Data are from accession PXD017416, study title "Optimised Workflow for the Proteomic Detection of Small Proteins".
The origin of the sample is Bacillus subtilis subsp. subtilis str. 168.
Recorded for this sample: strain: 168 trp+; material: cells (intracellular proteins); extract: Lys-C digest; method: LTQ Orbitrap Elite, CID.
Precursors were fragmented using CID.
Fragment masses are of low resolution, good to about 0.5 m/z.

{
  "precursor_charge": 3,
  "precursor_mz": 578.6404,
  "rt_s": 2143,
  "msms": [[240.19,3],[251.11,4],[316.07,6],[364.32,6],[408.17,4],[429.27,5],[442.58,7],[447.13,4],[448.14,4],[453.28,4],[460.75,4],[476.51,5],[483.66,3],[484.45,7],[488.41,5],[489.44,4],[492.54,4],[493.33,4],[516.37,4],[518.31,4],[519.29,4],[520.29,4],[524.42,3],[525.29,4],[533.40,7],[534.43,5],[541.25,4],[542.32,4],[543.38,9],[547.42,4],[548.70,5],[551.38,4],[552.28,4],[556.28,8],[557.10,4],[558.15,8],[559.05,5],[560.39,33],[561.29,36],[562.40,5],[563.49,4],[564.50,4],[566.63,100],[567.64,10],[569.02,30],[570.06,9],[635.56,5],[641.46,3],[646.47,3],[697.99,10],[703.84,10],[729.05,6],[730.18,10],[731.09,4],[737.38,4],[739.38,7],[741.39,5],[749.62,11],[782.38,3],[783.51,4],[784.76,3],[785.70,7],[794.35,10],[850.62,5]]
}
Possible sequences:
1. KQPVQSN(deam)TTNFDILK | 0.50
2. KQPVQ(deam)SNTTNFDILK | 0.45
Measured neutral mass: 1732.899 Da
Assignments (best match): b4 (453.28), y4 (488.41), y6 (749.62), b7 (783.51), b14++ or y14-H2O++ (794.35)